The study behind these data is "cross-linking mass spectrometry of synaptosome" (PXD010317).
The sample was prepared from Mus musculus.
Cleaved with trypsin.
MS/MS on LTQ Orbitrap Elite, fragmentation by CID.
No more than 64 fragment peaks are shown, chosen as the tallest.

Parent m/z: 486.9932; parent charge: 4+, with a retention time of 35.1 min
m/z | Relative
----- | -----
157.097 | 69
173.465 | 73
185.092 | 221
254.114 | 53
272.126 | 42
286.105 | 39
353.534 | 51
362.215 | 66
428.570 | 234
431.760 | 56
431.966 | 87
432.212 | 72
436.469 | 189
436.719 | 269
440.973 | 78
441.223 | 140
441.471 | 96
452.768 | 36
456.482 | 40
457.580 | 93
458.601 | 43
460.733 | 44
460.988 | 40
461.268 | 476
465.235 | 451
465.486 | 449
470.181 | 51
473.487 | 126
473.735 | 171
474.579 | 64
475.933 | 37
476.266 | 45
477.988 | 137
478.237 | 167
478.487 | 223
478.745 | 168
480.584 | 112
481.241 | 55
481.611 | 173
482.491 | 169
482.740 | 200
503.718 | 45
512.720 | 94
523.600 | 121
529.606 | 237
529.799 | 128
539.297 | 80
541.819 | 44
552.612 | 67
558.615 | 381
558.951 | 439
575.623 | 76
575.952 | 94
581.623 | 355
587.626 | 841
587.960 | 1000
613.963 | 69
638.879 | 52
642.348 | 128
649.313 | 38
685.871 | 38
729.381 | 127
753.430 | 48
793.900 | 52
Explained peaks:
| m/z | ion |
|---|---|
| 157.10 | a2 |
| 185.09 | b2 |
| 254.11 | b3-H2O |
| 272.13 | b3 |
| 353.53 | y9(3+) |
| 362.22 | y6(2+) |
| 428.57 | y11(3+) |
| 440.97 | y16(4+) |
| 441.22 | y16(4+) M+1 |
| 441.47 | y16(4+) M+2 |
| 457.58 | y12(3+) |
| 461.27 | y8(2+) |
| 465.24 | y17(4+) |
| 465.49 | y17(4+) M+1 |
| 470.18 | b5-H2O |
| 482.49 | precursor-H2O(4+) |
| 482.74 | precursor-NH3(4+) |
| 503.72 | b10-H2O(2+) |
| 512.72 | b10(2+) |
| 529.61 | y14(3+) |
| 529.80 | y9(2+) |
| 558.62 | y15(3+) |
| 558.95 | y15(3+) M+1 |
| 587.63 | y16(3+) |
| 587.96 | y16(3+) M+1 |
| 642.35 | y11(2+) |
| 685.87 | y12(2+) |
| 729.38 | y13(2+) |
| 793.90 | y14(2+) |
Proposed peptide: SPSSESSPQHPTPPTRPR (99%)
Mods: none
Share of listed intensity explained: 65%
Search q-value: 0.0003
Source protein: Dual specificity mitogen-activated protein kinase kinase 7 (Map2k7, Q8CE90)
Position in protein: 71-88
Precursor neutral mass: 1943.944 Da
Order not shown by the fragments: P8-Q9, P11-T12, P13-R18